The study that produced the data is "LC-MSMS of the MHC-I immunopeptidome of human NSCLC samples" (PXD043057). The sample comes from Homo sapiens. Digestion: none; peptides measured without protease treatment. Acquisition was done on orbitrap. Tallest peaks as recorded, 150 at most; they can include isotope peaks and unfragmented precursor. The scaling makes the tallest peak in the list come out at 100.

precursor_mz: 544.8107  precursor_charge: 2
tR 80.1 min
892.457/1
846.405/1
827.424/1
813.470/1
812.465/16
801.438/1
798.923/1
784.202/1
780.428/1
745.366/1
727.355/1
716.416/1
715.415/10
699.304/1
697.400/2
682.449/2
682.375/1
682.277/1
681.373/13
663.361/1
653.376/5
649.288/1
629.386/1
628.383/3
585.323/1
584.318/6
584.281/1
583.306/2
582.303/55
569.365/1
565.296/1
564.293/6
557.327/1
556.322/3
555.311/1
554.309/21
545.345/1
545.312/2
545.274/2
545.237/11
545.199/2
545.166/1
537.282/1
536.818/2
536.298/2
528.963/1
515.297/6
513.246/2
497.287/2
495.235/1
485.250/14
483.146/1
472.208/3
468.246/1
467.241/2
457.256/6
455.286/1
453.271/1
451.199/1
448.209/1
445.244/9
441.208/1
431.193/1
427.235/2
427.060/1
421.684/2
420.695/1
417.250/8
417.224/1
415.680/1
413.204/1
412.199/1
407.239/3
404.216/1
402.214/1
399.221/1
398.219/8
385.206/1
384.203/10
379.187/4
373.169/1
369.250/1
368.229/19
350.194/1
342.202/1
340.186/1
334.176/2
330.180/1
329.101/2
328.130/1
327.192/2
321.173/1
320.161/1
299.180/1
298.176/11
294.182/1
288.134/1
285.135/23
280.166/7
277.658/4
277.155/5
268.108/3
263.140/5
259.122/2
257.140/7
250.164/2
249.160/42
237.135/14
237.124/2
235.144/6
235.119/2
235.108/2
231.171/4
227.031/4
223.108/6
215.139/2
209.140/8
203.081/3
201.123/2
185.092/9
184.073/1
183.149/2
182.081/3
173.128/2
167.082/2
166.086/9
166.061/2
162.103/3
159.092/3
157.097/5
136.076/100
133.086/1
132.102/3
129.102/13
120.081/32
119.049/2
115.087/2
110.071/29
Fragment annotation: {"132.102": "y1", "231.171": "y2", "368.229": "y3", "515.297": "y4", "628.383": "y5", "715.415": "y6", "812.465": "y7", "277.155": "b2", "497.287": "y4-H2O", "697.400": "y6-H2O", "249.160": "a2", "536.298": "parent-NH3++", "157.097": "internal PS-CO", "167.082": "internal PS-H2O", "173.128": "internal SI-CO", "185.092": "internal PS", "201.123": "internal SI", "209.140": "internal HV-CO", "237.135": "internal HV", "257.140": "internal FH-CO", "280.166": "internal PSI-H2O", "285.135": "internal FH", "298.176": "internal PSI", "384.203": "internal FHV", "398.219": "internal IFH", "445.244": "internal PSIF", "485.250": "internal SIFH", "582.303": "internal PSIFH", "681.373": "internal PSIFHV", "110.071": "immonium H", "120.081": "immonium F", "136.076": "immonium Y", "250.164": "a2 iso1", "299.180": "internal PSI iso1", "385.206": "internal FHV iso1", "399.221": "internal IFH iso1", "583.306": "internal PSIFH iso1", "629.386": "y5 iso1", "682.375": "internal PSIFHV iso1", "716.416": "y6 iso1", "813.470": "y7 iso1"}
Proposed sequence: IYPSIFHVL - confident
Calculated mass: 1087.6066 Da; Precursor mass error: +0.2 ppm; Matched intensity: 68%; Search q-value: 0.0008; Species: Homo sapiens; Neutral mass: 1087.607 Da; Residues the ladder does not order: I1-Y2